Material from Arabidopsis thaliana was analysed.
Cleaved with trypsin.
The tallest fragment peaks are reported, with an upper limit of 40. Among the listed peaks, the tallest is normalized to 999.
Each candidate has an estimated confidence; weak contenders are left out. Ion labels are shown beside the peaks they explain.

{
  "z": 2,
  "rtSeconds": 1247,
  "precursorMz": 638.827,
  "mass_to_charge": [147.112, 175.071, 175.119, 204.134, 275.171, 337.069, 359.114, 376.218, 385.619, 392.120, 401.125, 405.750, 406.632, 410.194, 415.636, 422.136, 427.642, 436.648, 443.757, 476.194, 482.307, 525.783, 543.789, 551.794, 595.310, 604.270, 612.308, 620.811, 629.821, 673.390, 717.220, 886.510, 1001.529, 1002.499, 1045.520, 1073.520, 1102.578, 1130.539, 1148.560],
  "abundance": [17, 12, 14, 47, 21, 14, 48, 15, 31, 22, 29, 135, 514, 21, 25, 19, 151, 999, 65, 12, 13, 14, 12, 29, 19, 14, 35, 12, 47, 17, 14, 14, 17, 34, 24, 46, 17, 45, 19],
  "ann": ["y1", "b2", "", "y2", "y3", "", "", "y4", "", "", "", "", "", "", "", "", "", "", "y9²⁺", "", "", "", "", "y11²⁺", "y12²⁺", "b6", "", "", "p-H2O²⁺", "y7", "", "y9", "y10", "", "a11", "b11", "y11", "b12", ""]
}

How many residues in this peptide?
13 residues long.

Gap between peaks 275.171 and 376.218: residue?
The gap equals 101.047 and corresponds to threonine (T), which has a residue mass of 101.048.

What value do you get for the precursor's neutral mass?
1275.639 Da, calculated as (m/z − 1.00728) × 2.

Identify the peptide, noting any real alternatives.
SSTDGRPLSTAGK
Estimated confidence: confident, 99%
Competing matches: -

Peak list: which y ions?
y1, y2, y3, y4, y7, y9, y10, y11 and y12.